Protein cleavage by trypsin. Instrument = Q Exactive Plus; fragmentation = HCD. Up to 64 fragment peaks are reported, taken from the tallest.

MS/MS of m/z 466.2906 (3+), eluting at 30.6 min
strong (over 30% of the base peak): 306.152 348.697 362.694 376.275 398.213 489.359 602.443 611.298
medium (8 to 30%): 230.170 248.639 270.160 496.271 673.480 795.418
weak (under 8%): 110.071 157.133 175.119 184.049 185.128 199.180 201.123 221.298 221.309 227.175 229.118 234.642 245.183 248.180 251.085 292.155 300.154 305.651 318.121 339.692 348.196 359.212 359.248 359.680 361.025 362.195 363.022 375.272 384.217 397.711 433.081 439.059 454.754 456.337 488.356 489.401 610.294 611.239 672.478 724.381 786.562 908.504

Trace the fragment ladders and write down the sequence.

Since the precursor at m/z 466.2906 has charge 3+, its neutral mass is 1395.850 Da.

y series, read from the C-terminus, starting from water plus a proton (19.018):
y1 376.275: +357.257 = K(+229.16)
y2 489.359: +113.084 = L/I
y3 602.443: +113.084 = L/I
y4 673.480: +71.037 = A
y5 786.562: +113.082 = L/I
Delta mass, final y ion to intact peptide (MH+): 610.30 = residues not identified by this step

Here is the b series, read from the N-terminus and starting from a proton (1.007):
b1 359.212: +358.205 = E with the terminal +229.16
b2 496.271: +137.059 = H
b3 611.298: +115.027 = D
b4 724.381: +113.083 = L/I
b5 795.418: +71.037 = A
b6 908.504: +113.086 = L/I
Beyond the last b ion, up to the whole peptide (MH+, less water): 470.34 = possibly K(+229.16) + L/I

So the match is (tmt)-EHDIALLK(tmt), and its mass works out to 1395.849 Da. The mass differences alone cannot distinguish L from I.

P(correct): 99%
Peak assignments: 110.071 imm. H, 157.133 int. IA-CO, 185.128 int. IA, 199.180 int. LL-CO, 201.123 int. DI-CO, 227.175 int. LL, 229.118 int. DI, 230.170 cleaved tag, 245.183 y2 2+, 248.639 b2 2+, 300.154 int. DIA, 306.152 b3 2+, 359.212 b1, 359.248 y1-NH3, 362.694 b4 2+, 376.275 y1, 398.213 b5 2+, 454.754 b6 2+, 489.359 y2, 496.271 b2, 602.443 y3, 611.298 b3, 673.480 y4, 724.381 b4, 786.562 y5, 795.418 b5, 908.504 b6